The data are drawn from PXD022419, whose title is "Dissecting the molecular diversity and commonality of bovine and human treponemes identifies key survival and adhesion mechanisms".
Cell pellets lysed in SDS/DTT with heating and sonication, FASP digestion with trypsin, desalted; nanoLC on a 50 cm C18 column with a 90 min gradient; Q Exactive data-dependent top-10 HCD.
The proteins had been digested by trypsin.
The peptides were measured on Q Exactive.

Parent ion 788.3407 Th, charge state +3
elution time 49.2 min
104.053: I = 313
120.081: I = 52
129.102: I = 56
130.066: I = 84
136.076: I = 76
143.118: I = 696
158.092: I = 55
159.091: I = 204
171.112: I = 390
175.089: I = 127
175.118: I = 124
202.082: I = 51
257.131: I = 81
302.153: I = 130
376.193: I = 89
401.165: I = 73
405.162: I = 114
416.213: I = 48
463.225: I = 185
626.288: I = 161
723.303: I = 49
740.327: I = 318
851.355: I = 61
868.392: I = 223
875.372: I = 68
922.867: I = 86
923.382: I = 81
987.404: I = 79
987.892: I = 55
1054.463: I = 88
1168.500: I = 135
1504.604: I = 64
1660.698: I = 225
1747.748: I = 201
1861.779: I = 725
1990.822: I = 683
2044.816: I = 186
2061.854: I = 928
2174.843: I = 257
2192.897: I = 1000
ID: AVMAENSGVNAENWQNYSGGSR and a sodium ion in place of a proton (+21.982 Da), position not fixed by the fragments (fairly high)
Neutral mass: 2362.000 Da
Ion assignments: 104.053 immonium M, 136.076 immonium Y, 143.118 a2, 158.092 y1-NH3, 159.091 immonium W, 171.112 b2, 175.118 y1, 202.082 int(NS), 302.153 b3, 376.193 y4, 463.225 y5, 626.288 y6, 723.303 y7-NH3, 740.327 y7, 851.355 y8-NH3, 868.392 y8, 987.404 y18-NH3²⁺, 1054.463 y9, 1168.500 y10, 1504.604 y13, 1660.698 y15, 1747.748 y16, 1861.779 y17, 1990.822 y18, 2044.816 b19, 2061.854 y19, 2192.897 y20